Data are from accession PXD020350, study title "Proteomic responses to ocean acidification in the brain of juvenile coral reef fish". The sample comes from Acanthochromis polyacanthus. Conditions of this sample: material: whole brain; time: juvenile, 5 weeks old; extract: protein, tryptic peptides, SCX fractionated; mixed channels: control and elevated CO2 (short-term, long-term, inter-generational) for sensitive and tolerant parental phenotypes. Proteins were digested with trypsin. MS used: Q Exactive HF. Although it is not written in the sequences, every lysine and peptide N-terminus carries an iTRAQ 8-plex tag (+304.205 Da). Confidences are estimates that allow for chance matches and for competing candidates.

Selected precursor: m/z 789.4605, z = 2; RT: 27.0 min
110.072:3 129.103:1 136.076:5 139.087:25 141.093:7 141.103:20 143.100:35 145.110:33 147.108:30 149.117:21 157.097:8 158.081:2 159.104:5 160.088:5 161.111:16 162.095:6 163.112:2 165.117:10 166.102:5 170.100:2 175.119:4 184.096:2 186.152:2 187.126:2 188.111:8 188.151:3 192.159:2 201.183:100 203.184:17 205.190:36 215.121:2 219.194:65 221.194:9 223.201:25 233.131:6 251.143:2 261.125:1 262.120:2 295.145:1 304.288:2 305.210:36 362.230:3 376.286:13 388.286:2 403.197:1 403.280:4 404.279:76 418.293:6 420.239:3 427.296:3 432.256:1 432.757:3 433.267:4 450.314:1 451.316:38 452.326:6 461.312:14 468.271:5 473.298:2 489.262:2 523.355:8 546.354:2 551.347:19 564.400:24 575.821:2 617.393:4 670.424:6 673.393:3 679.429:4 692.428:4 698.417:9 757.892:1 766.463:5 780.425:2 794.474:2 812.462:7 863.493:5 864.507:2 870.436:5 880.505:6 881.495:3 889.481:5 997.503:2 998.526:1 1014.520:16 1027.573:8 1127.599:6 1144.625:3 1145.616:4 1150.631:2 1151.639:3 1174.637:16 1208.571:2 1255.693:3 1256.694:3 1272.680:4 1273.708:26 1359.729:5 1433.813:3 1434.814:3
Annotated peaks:
mz,ion
404.279,b1
451.316,y1
305.210,tag ion
564.400,y2
551.347,b2
1014.520,b6
1174.637,y7
376.286,a1
698.417,b3
1027.573,y6
523.355,a2
812.462,b4
670.424,a3
880.505,y5
1127.599,b7
766.463,y4
679.429,y3
881.495,b5-H2O
997.503,b6-NH3
Peptide call: VFFNSDLK
Reliability: 0.99
Calculated mass: 1576.9075 Da
Cleavages seen: 7 of 7
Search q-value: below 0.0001
Source protein: Histamine N-methyltransferase (A0A3Q1FK02)
Organism: Acanthochromis polyacanthus